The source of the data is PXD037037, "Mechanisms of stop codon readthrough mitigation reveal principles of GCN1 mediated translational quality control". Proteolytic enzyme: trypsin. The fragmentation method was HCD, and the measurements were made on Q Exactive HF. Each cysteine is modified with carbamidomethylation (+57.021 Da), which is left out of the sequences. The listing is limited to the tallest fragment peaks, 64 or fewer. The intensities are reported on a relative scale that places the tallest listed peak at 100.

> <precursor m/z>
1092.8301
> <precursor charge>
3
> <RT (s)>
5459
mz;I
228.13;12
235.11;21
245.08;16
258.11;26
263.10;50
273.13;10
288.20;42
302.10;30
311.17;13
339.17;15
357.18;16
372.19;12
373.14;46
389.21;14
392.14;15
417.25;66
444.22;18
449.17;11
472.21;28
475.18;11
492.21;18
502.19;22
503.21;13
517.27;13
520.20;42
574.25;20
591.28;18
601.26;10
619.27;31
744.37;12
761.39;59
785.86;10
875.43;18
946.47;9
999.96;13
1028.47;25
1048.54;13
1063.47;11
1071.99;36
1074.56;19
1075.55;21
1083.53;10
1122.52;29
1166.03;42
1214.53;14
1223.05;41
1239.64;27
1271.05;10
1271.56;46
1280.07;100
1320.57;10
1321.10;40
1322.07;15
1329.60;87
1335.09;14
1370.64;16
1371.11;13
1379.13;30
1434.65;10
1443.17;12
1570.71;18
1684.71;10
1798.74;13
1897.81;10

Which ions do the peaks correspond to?
228.13: int. GAV; 235.11: a2; 245.08: int. DE; 258.11: int. EGA; 263.10: b2; 302.10: int. DEG; 357.18: int. EGAV; 372.19: y3-NH3; 373.14: int. DEGA; 389.21: y3; 392.14: b3; 449.17: b4; 492.21: a5; 502.19: b5-H2O; 517.27: y4; 520.20: b5; 591.28: a6; 601.26: b6-H2O; 619.27: b6; 744.37: y6-NH3; 761.39: y6; 785.86: y13 2+; 875.43: y7; 946.47: y8; 999.96: y17 2+; 1028.47: y18 2+; 1063.47: y19-NH3 2+; 1071.99: y19 2+; 1083.53: y9; 1122.52: y20 2+; 1166.03: y21 2+; 1214.53: y22-NH3 2+; 1223.05: y22 2+; 1239.64: y10; 1271.56: y23-NH3 2+; 1280.07: y23 2+; 1321.10: y24-NH3 2+; 1329.60: y24 2+; 1379.13: y25 2+; 1434.65: y27-NH3 2+; 1443.17: y27 2+

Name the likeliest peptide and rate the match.
FDEGAVVNNSTSGGGWQSEDRHANPFQQNK (confidence 0.99)